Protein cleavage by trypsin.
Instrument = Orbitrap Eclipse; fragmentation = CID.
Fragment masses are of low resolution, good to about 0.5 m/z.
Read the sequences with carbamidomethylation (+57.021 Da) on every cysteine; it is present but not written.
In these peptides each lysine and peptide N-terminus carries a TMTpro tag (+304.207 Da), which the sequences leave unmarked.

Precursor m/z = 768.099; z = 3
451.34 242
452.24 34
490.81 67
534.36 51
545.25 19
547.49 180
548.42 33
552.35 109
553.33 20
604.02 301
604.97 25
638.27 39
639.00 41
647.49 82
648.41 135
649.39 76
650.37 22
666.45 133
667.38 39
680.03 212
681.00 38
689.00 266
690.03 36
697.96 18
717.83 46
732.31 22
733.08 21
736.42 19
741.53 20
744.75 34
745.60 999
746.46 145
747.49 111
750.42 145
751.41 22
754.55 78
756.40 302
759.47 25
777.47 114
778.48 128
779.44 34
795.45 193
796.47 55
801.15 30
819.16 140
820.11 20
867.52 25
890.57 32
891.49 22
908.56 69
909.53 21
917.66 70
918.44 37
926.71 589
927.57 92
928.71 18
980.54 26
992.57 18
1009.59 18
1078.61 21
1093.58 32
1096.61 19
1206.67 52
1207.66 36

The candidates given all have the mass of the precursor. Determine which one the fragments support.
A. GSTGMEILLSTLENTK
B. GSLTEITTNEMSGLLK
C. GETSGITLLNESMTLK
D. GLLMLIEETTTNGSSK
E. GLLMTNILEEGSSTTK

It is A, GSTGMEILLSTLENTK.

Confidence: near certain
Assignments: y1 = 451.34, y1 M+1 = 452.24, y2-H2O = 534.36, b8^2+ = 547.49, y2 = 552.35, y2 M+1 = 553.33, b9^2+ = 604.02, b10^2+ = 647.49, y3-H2O = 648.41, y3 = 666.45, y3 M+1 = 667.38, b11-H2O^2+ = 689.00, b12-H2O^2+ = 745.60, b12^2+ = 754.55, y4-H2O = 777.47, y4-NH3 = 778.48, y4-NH3 M+1 = 779.44, y4 = 795.45, y4 M+1 = 796.47, b13^2+ = 819.16, y5-H2O = 890.57, y5 = 908.56, y5 M+1 = 909.53, b15^2+ = 926.71, b7 = 980.54, y6 = 1009.59, y7-H2O = 1078.61, b8 = 1093.58, y7 = 1096.61, b9 = 1206.67, b9 M+1 = 1207.66